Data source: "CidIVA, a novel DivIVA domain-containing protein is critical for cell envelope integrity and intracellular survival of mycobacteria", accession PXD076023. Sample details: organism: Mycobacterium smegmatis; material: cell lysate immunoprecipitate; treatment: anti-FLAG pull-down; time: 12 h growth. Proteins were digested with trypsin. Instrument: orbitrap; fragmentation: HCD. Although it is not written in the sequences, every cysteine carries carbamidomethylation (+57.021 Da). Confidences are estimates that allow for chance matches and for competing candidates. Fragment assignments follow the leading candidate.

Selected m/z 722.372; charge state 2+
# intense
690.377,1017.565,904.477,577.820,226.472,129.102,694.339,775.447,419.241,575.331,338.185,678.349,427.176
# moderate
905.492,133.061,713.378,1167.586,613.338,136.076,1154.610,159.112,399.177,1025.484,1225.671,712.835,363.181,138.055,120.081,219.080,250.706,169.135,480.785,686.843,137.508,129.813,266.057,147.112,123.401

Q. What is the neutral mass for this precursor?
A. Neutral mass: 1442.729 Da; formula: (m/z − 1.00728) × 2.

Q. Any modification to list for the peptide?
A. Yes. Modification(s): oxidation on M2.

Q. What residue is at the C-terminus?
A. Arginine, R.

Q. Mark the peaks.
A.
- 419.241: y3
- 575.331: y5
- 775.447: y7
- 1017.565: y9
- 577.820: y10 2+
- 1225.671: y11
- 613.338: y11 2+
- 219.080: b2
- 427.176: b4
- 678.349: y12-NH3 2+
- 363.181: b4-CH4SO
- 690.377: precursor-CH4SO 2+
- 120.081: immonium F

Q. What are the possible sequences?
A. AM[+15.9949]AHLESLGVPFR
Estimated confidence: very high, 99%
Alternative assignments: none